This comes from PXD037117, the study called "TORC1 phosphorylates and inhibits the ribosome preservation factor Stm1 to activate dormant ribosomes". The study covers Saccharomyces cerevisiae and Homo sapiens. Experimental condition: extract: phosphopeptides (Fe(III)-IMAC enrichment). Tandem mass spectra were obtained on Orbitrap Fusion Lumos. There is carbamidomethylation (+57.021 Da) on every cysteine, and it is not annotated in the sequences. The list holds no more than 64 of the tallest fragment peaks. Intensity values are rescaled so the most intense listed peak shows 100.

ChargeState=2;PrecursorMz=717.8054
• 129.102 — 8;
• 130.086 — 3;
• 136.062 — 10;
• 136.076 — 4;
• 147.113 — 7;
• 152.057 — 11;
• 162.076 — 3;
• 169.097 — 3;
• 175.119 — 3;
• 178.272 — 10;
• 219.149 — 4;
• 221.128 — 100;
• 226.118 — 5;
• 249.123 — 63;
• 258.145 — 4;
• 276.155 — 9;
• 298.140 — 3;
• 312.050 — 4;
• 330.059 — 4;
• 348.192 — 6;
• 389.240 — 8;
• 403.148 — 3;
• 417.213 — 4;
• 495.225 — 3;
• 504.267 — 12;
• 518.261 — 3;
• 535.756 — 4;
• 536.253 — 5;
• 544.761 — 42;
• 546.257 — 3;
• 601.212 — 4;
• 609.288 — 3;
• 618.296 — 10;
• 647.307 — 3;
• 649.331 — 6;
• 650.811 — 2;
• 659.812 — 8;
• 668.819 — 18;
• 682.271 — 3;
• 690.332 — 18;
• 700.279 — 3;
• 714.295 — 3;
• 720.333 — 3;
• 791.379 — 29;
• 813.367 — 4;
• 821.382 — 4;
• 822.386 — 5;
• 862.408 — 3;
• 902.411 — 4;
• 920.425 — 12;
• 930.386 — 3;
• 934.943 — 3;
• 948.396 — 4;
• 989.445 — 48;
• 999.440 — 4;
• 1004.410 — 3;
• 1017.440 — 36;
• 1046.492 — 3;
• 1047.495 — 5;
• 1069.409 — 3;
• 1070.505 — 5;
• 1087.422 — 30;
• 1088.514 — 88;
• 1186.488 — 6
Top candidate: TFVS(ph)ETADDIEK (confidence 99%)
PTMs: phosphorylation on S4
Molecular formula: C58H92N13O27P
Calculated mass: 1433.5963 Da
Precursor mass error: -0.1 ppm
Bonds covered: 9 of 11
Neutral mass: 1433.596 Da
Interpreted peaks: y1-H2O at 129.102 | y1-NH3 at 130.086 | y1 at 147.113 | a2 at 221.128 | b2 at 249.123 | y2-H2O at 258.145 | y2 at 276.155 | b3 at 348.192 | y3 at 389.240 | internal TADD at 403.148 | b4-H3PO4 at 417.213 | y9-H3PO4^2 at 495.225 | y4 at 504.267 | y10-H3PO4^2 at 544.761 | b5-H3PO4 at 546.257 | y11-H3PO4^2 at 618.296 | b6-H3PO4 at 647.307 | parent-H3PO4^2 at 668.819 | y6 at 690.332 | y7 at 791.379 | y8-H2O at 902.411 | y8 at 920.425 | b9-H3PO4 at 948.396 | y9-H3PO4 at 989.445 | y9-H2O at 1069.409 | y9 at 1087.422 | y10-H3PO4 at 1088.514 | y10 at 1186.488